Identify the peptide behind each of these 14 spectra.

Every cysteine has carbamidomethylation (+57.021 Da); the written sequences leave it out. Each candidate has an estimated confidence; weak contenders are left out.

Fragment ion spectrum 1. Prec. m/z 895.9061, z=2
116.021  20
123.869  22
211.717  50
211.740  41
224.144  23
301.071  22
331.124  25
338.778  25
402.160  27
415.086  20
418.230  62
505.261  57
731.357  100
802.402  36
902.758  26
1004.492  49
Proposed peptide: TDNAQQETTAPESPSSK
Est. probability: 90%
Next best: -
Modified residues: none
Explained intensity: 59%
Bond coverage: 7 of 16
Protein match: Transcription termination/antitermination protein NusG (nusG, Q0K601)
Matched peaks:
116.021  20 "?"
123.869  22 "?"
211.717  50 "?"
211.740  41 "?"
224.144  23 "?"
301.071  22 "?"
331.124  25 "b3"
338.778  25 "?"
402.160  27 "b4"
415.086  20 "?"
418.230  62 "y4"
505.261  57 "y5"
731.357  100 "y7"
802.402  36 "y8"
902.758  26 "?"
1004.492  49 "y10"

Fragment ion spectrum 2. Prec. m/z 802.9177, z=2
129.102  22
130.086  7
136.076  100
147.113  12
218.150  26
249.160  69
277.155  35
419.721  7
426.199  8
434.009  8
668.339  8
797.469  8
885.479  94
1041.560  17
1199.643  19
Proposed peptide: YLESAGVPADRLDAK
Est. probability: 90%
Next best: -
Modified residues: none
Explained intensity: 93%
Bond coverage: 6 of 14
Matched peaks:
129.102  22 "y1-H2O"
130.086  7 "y1-NH3"
136.076  100 "Imm-Y"
147.113  12 "y1"
218.150  26 "y2"
249.160  69 "a2"
277.155  35 "b2"
419.721  7 "?"
426.199  8 "?"
434.009  8 "?"
668.339  8 "internal-PADRLD"
797.469  8 "?"
885.479  94 "y8"
1041.560  17 "y10"
1199.643  19 "y12"

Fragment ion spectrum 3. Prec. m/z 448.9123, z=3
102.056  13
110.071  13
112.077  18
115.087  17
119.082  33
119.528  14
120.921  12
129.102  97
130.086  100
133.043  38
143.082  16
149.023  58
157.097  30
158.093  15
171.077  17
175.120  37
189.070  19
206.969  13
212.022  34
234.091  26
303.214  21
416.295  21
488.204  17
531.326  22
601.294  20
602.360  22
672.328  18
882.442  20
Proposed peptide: TDRDLAAADLKR
Est. probability: 99%
Next best: -
Modified residues: none
Explained intensity: 25%
Bond coverage: 8 of 11
Matched peaks:
102.056  13 "?"
110.071  13 "?"
112.077  18 "?"
115.087  17 "?"
119.082  33 "?"
119.528  14 "?"
120.921  12 "?"
129.102  97 "?"
130.086  100 "?"
133.043  38 "?"
143.082  16 "?"
149.023  58 "?"
157.097  30 "?"
158.093  15 "y1-NH3"
171.077  17 "?"
175.120  37 "y1"
189.070  19 "?"
206.969  13 "?"
212.022  34 "?"
234.091  26 "?"
303.214  21 "y2"
416.295  21 "y3"
488.204  17 "b4"
531.326  22 "y4"
601.294  20 "b5"
602.360  22 "y5"
672.328  18 "b6"
882.442  20 "?"

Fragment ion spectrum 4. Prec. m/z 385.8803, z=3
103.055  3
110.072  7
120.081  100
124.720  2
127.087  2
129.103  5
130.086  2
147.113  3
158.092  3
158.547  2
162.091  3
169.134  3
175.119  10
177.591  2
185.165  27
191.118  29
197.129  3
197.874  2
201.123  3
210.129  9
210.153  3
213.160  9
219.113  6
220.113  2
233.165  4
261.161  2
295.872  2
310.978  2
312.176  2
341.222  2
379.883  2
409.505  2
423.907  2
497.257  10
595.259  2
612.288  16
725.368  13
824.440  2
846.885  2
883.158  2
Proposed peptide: AFLVLDGQHR
Est. probability: 99%
Next best: -
Modified residues: none
Explained intensity: 80%
Bond coverage: 7 of 9
Protein match: DGQHR domain-containing protein (H16_A3233, Q0K6R3)
Matched peaks:
103.055  3 "?"
110.072  7 "Imm-H"
120.081  100 "Imm-F"
124.720  2 "?"
127.087  2 "?"
129.103  5 "?"
130.086  2 "?"
147.113  3 "?"
158.092  3 "y1-NH3"
158.547  2 "?"
162.091  3 "?"
169.134  3 "?"
175.119  10 "y1"
177.591  2 "?"
185.165  27 "internal-LV-CO"
191.118  29 "a2"
197.129  3 "?"
197.874  2 "?"
201.123  3 "?"
210.129  9 "?"
210.153  3 "?"
213.160  9 "internal-LV"
219.113  6 "b2"
220.113  2 "?"
233.165  4 "internal-FL-CO"
261.161  2 "internal-FL"
295.872  2 "?"
310.978  2 "?"
312.176  2 "y2"
341.222  2 "?"
379.883  2 "prec-H2O 3+"
409.505  2 "?"
423.907  2 "?"
497.257  10 "y4"
595.259  2 "y5-NH3"
612.288  16 "y5"
725.368  13 "y6"
824.440  2 "y7"
846.885  2 "?"
883.158  2 "?"

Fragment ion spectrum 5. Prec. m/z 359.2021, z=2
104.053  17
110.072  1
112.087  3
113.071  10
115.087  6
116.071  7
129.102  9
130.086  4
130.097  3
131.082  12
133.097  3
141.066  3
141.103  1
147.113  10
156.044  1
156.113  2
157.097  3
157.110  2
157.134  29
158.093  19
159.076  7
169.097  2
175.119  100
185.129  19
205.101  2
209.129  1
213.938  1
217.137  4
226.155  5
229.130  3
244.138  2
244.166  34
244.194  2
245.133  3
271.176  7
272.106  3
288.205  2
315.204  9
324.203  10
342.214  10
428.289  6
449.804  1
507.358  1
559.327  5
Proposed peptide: GTMLAPK
Est. probability: 98%
Next best: -
Modified residues: none
Explained intensity: 32%
Bond coverage: 5 of 6
Protein match: Putative methyltransferase (H16_A3682, Q0K5I2)
Matched peaks:
104.053  17 "Imm-M"
110.072  1 "?"
112.087  3 "?"
113.071  10 "?"
115.087  6 "?"
116.071  7 "?"
129.102  9 "y1-H2O"
130.086  4 "y1-NH3"
130.097  3 "?"
131.082  12 "a2"
133.097  3 "?"
141.066  3 "b2-H2O"
141.103  1 "?"
147.113  10 "y1"
156.044  1 "?"
156.113  2 "?"
157.097  3 "?"
157.110  2 "?"
157.134  29 "?"
158.093  19 "?"
159.076  7 "b2"
169.097  2 "?"
175.119  100 "?"
185.129  19 "?"
205.101  2 "?"
209.129  1 "?"
213.938  1 "?"
217.137  4 "?"
226.155  5 "y2-H2O"
229.130  3 "?"
244.138  2 "?"
244.166  34 "y2"
244.194  2 "?"
245.133  3 "?"
271.176  7 "?"
272.106  3 "b3-H2O"
288.205  2 "?"
315.204  9 "y3"
324.203  10 "?"
342.214  10 "?"
428.289  6 "y4"
449.804  1 "?"
507.358  1 "?"
559.327  5 "y5"

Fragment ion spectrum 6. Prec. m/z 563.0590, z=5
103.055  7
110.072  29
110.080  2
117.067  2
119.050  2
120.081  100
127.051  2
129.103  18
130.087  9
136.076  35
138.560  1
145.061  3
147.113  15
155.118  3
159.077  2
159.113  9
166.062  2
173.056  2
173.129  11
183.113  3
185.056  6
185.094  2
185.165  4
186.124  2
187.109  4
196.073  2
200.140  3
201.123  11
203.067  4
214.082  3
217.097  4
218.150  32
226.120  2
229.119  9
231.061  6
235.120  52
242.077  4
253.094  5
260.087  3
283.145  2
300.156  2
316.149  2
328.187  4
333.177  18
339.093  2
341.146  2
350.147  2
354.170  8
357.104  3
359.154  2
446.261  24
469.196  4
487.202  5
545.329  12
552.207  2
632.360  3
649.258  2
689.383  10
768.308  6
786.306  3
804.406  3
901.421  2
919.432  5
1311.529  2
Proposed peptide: HPHDPSDPNHTFYFSLDDGSVIDAK
Est. probability: 99%
Next best: -
Modified residues: none
Explained intensity: 89%
Bond coverage: 12 of 24
Protein match: Putative methyltransferase (H16_A3682, Q0K5I2)
Matched peaks:
103.055  7 "?"
110.072  29 "Imm-H"
110.080  2 "?"
117.067  2 "internal-GS-CO"
119.050  2 "?"
120.081  100 "Imm-F"
127.051  2 "internal-GS-H2O"
129.103  18 "y1-H2O"
130.087  9 "y1-NH3"
136.076  35 "Imm-Y"
138.560  1 "?"
145.061  3 "internal-GS"
147.113  15 "y1"
155.118  3 "?"
159.077  2 "?"
159.113  9 "internal-SV-CO"
166.062  2 "?"
173.056  2 "internal-DG"
173.129  11 "?"
183.113  3 "?"
185.056  6 "internal-SD-H2O"
185.094  2 "internal-PS"
185.165  4 "?"
186.124  2 "?"
187.109  4 "internal-SV"
196.073  2 "?"
200.140  3 "y2-H2O"
201.123  11 "y2-NH3"
203.067  4 "internal-SD"
214.082  3 "?"
217.097  4 "?"
218.150  32 "y2"
226.120  2 "?"
229.119  9 "internal-LD"
231.061  6 "internal-DD"
235.120  52 "b2"
242.077  4 "internal-DGS-H2O"
253.094  5 "internal-HD"
260.087  3 "internal-DGS"
283.145  2 "?"
300.156  2 "internal-IDA"
316.149  2 "y3-NH3"
328.187  4 "internal-VID"
333.177  18 "y3"
339.093  2 "?"
341.146  2 "?"
350.147  2 "internal-PHD"
354.170  8 "b3-H2O"
357.104  3 "?"
359.154  2 "internal-DGSV"
446.261  24 "y4"
469.196  4 "b4-H2O"
487.202  5 "b4"
545.329  12 "y5"
552.207  2 "?"
632.360  3 "y6"
649.258  2 "internal-PHDPSD"
689.383  10 "y7"
768.308  6 "b7-H2O"
786.306  3 "b7"
804.406  3 "y8"
901.421  2 "y9-H2O"
919.432  5 "y9"
1311.529  2 "?"

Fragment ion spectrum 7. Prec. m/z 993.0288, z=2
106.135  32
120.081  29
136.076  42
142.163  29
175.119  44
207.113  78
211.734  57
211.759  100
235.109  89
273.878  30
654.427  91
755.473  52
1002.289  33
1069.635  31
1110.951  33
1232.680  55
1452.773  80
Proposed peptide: SFIGQGYYNTVTPGVILR
Est. probability: 90%
Next best: -
Modified residues: none
Explained intensity: 65%
Bond coverage: 7 of 17
Protein match: Glycine dehydrogenase (decarboxylating) (gcvP, Q0K5P3)
Matched peaks:
106.135  32 "?"
120.081  29 "Imm-F"
136.076  42 "Imm-Y"
142.163  29 "?"
175.119  44 "y1"
207.113  78 "a2"
211.734  57 "?"
211.759  100 "?"
235.109  89 "b2"
273.878  30 "?"
654.427  91 "y6"
755.473  52 "y7"
1002.289  33 "?"
1069.635  31 "y10"
1110.951  33 "?"
1232.680  55 "y11"
1452.773  80 "y13"

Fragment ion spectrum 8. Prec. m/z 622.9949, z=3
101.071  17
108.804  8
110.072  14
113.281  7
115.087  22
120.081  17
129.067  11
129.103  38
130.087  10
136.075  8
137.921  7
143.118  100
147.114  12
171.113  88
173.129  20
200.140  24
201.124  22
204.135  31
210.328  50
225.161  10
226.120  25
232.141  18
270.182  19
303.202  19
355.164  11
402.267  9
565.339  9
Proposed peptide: AVVTPQEQQSPHYVVGK
Est. probability: 90%
Next best: -
Modified residues: none
Explained intensity: 72%
Bond coverage: 7 of 16
Protein match: tRNA uridine(34) hydroxylase (trhO, Q0KD76)
Matched peaks:
101.071  17 "Imm-Q"
108.804  8 "?"
110.072  14 "Imm-H"
113.281  7 "?"
115.087  22 "?"
120.081  17 "?"
129.067  11 "?"
129.103  38 "y1-H2O"
130.087  10 "y1-NH3"
136.075  8 "Imm-Y"
137.921  7 "?"
143.118  100 "a2"
147.114  12 "y1"
171.113  88 "b2"
173.129  20 "internal-VT-CO"
200.140  24 "?"
201.124  22 "internal-VT"
204.135  31 "y2"
210.328  50 "?"
225.161  10 "?"
226.120  25 "internal-PQ"
232.141  18 "?"
270.182  19 "b3"
303.202  19 "y3"
355.164  11 "internal-PQE"
402.267  9 "y4"
565.339  9 "y5"

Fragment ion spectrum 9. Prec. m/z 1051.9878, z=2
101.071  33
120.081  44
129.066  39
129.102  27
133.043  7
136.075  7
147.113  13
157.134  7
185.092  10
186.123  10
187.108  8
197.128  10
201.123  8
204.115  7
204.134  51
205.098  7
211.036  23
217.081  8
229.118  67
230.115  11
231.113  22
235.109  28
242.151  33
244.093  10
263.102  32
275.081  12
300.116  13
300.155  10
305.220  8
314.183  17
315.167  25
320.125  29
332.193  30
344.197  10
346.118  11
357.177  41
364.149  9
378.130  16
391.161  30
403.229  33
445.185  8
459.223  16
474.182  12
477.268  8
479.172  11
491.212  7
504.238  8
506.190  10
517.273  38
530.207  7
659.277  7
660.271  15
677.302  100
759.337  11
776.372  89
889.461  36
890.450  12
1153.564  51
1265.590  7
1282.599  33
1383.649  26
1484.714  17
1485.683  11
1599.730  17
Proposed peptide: GAIDFDTTETYIVCNAQGK
Est. probability: 99%
Next best: -
Modified residues: only the fixed ones
Explained intensity: 79%
Bond coverage: 16 of 18
Matched peaks:
101.071  33 "a2"
120.081  44 "Imm-F"
129.066  39 "b2"
129.102  27 "y1-H2O"
133.043  7 "Imm-C(cam)"
136.075  7 "Imm-Y"
147.113  13 "y1"
157.134  7 "?"
185.092  10 "?"
186.123  10 "y2-H2O"
187.108  8 "y2-NH3"
197.128  10 "?"
201.123  8 "internal-ID-CO"
204.115  7 "?"
204.134  51 "y2"
205.098  7 "?"
211.036  23 "?"
217.081  8 "internal-DT"
229.118  67 "internal-ID"
230.115  11 "?"
231.113  22 "?"
235.109  28 "internal-DF-CO"
242.151  33 "b3"
244.093  10 "?"
263.102  32 "internal-DF"
275.081  12 "internal-CN"
300.116  13 "?"
300.155  10 "internal-AID"
305.220  8 "?"
314.183  17 "y3-H2O"
315.167  25 "y3-NH3"
320.125  29 "?"
332.193  30 "y3"
344.197  10 "?"
346.118  11 "internal-CNA"
357.177  41 "b4"
364.149  9 "internal-FDT"
378.130  16 "internal-DFD"
391.161  30 "?"
403.229  33 "y4"
445.185  8 "internal-VCNA"
459.223  16 "?"
474.182  12 "?"
477.268  8 "internal-TYIV"
479.172  11 "?"
491.212  7 "internal-IDFD"
504.238  8 "?"
506.190  10 "?"
517.273  38 "y5"
530.207  7 "?"
659.277  7 "?"
660.271  15 "y6-NH3"
677.302  100 "y6"
759.337  11 "y7-NH3"
776.372  89 "y7"
889.461  36 "y8"
890.450  12 "?"
1153.564  51 "y10"
1265.590  7 "y11-NH3"
1282.599  33 "y11"
1383.649  26 "y12"
1484.714  17 "y13"
1485.683  11 "?"
1599.730  17 "y14"

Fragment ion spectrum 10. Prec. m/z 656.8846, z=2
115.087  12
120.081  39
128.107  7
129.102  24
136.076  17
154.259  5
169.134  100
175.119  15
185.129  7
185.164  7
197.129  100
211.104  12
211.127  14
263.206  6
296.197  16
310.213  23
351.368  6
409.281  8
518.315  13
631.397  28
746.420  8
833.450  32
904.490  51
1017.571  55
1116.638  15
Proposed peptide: VPVLASDIPVFR
Est. probability: 99%
Next best: -
Modified residues: none
Explained intensity: 80%
Bond coverage: 7 of 11
Protein match: Glycosyltransferase (H16_A2901, Q0K7P4)
Matched peaks:
115.087  12 "?"
120.081  39 "Imm-F"
128.107  7 "?"
129.102  24 "?"
136.076  17 "?"
154.259  5 "?"
169.134  100 "a2"
175.119  15 "y1"
185.129  7 "internal-LA"
185.164  7 "?"
197.129  100 "b2"
211.104  12 "?"
211.127  14 "?"
263.206  6 "?"
296.197  16 "b3"
310.213  23 "internal-PVL"
351.368  6 "?"
409.281  8 "b4"
518.315  13 "?"
631.397  28 "y5"
746.420  8 "y6"
833.450  32 "y7"
904.490  51 "y8"
1017.571  55 "y9"
1116.638  15 "y10"

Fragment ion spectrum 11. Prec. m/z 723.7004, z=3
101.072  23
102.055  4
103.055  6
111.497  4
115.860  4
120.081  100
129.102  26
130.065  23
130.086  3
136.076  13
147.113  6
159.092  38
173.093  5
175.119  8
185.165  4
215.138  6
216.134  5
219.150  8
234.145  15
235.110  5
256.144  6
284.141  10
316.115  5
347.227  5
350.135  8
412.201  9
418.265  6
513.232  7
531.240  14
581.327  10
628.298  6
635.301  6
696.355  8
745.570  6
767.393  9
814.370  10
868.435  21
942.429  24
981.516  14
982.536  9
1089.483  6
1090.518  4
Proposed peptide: KSEADPWQFVITADYALSK
Est. probability: 99%
Next best: -
Modified residues: none
Explained intensity: 81%
Bond coverage: 16 of 18
Protein match: Porin (H16_A3402, Q0K6A1)
Matched peaks:
101.072  23 "Imm-Q"
102.055  4 "Imm-E"
103.055  6 "?"
111.497  4 "?"
115.860  4 "?"
120.081  100 "Imm-F"
129.102  26 "y1-H2O"
130.065  23 "?"
130.086  3 "y1-NH3"
136.076  13 "Imm-Y"
147.113  6 "y1"
159.092  38 "Imm-W"
173.093  5 "b3 2+"
175.119  8 "?"
185.165  4 "?"
215.138  6 "internal-IT"
216.134  5 "b2"
219.150  8 "?"
234.145  15 "y2"
235.110  5 "?"
256.144  6 "internal-PW-CO"
284.141  10 "internal-PW"
316.115  5 "internal-EAD"
347.227  5 "y3"
350.135  8 "internal-ADY"
412.201  9 "?"
418.265  6 "y4"
513.232  7 "b5-H2O"
531.240  14 "b5"
581.327  10 "y5"
628.298  6 "b6"
635.301  6 "?"
696.355  8 "y6"
745.570  6 "?"
767.393  9 "y7"
814.370  10 "b7"
868.435  21 "y8"
942.429  24 "b8"
981.516  14 "y9"
982.536  9 "?"
1089.483  6 "b9"
1090.518  4 "?"

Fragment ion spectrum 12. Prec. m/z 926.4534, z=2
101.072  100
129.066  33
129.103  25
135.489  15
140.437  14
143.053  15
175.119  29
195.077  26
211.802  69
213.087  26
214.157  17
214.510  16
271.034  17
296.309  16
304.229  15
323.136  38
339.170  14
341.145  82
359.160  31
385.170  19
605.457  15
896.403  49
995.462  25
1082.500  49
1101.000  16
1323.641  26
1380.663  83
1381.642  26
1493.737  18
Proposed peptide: ETQIGGALSVGSWNNYR
Est. probability: 90%
Next best: -
Modified residues: none
Explained intensity: 60%
Bond coverage: 7 of 16
Protein match: Outer membrane receptor, TonB dependent (fhuE, Q0K0L0)
Matched peaks:
101.072  100 "Imm-Q"
129.066  33 "internal-GA"
129.103  25 "?"
135.489  15 "?"
140.437  14 "?"
143.053  15 "?"
175.119  29 "y1"
195.077  26 "?"
211.802  69 "?"
213.087  26 "b2-H2O"
214.157  17 "?"
214.510  16 "?"
271.034  17 "?"
296.309  16 "?"
304.229  15 "?"
323.136  38 "?"
339.170  14 "?"
341.145  82 "b3-H2O"
359.160  31 "b3"
385.170  19 "?"
605.457  15 "?"
896.403  49 "y7"
995.462  25 "y8"
1082.500  49 "y9"
1101.000  16 "?"
1323.641  26 "y12"
1380.663  83 "y13"
1381.642  26 "?"
1493.737  18 "y14"

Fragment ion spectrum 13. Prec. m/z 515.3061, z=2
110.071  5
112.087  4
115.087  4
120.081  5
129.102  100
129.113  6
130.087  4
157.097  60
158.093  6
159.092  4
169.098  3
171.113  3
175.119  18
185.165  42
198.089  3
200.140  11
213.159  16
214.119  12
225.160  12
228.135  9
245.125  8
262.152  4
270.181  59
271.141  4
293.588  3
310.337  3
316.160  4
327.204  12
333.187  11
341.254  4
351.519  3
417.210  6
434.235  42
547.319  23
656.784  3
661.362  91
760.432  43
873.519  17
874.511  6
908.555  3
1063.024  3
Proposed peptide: GVLVNITASR
Est. probability: 99%
Next best: -
Modified residues: none
Explained intensity: 89%
Bond coverage: 8 of 9
Protein match: Cell division protein FtsZ (ftsZ, Q0K6M9)
Matched peaks:
110.071  5 "?"
112.087  4 "Imm-R-NH3"
115.087  4 "?"
120.081  5 "?"
129.102  100 "a2"
129.113  6 "Imm-R"
130.087  4 "?"
157.097  60 "b2"
158.093  6 "y1-NH3"
159.092  4 "?"
169.098  3 "?"
171.113  3 "?"
175.119  18 "y1"
185.165  42 "internal-VL-CO"
198.089  3 "?"
200.140  11 "internal-NI-CO"
213.159  16 "internal-VL"
214.119  12 "internal-VN"
225.160  12 "?"
228.135  9 "internal-NI"
245.125  8 "y2-NH3"
262.152  4 "y2"
270.181  59 "b3"
271.141  4 "?"
293.588  3 "?"
310.337  3 "?"
316.160  4 "y3-NH3"
327.204  12 "internal-LVN"
333.187  11 "y3"
341.254  4 "?"
351.519  3 "?"
417.210  6 "y4-NH3"
434.235  42 "y4"
547.319  23 "y5"
656.784  3 "?"
661.362  91 "y6"
760.432  43 "y7"
873.519  17 "y8"
874.511  6 "?"
908.555  3 "?"
1063.024  3 "?"

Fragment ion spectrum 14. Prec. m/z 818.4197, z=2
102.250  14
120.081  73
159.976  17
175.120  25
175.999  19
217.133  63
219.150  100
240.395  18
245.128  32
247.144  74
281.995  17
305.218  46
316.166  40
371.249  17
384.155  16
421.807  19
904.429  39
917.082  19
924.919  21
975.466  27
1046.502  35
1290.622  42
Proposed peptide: FVVPFAAGGANDLMAR
Est. probability: 90%
Next best: -
Modified residues: none
Explained intensity: 71%
Bond coverage: 6 of 15
Matched peaks:
102.250  14 "?"
120.081  73 "Imm-F"
159.976  17 "?"
175.120  25 "y1"
175.999  19 "?"
217.133  63 "internal-PF-CO"
219.150  100 "a2"
240.395  18 "?"
245.128  32 "internal-PF"
247.144  74 "b2"
281.995  17 "?"
305.218  46 "?"
316.166  40 "internal-PFA"
371.249  17 "?"
384.155  16 "?"
421.807  19 "?"
904.429  39 "y9"
917.082  19 "?"
924.919  21 "?"
975.466  27 "y10"
1046.502  35 "y11"
1290.622  42 "y13"

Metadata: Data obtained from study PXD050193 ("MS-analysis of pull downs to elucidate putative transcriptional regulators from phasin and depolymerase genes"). Taxonomy: Cupriavidus necator H16. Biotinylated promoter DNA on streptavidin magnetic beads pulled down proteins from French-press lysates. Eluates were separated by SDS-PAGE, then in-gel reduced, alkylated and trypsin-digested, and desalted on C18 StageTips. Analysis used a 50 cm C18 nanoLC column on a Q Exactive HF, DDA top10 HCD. Proteolytic enzyme: trypsin. Instrument: Q Exactive HF. These are deconvoluted peaks, so an ion of higher charge, the precursor included, can appear at its 1+ m/z.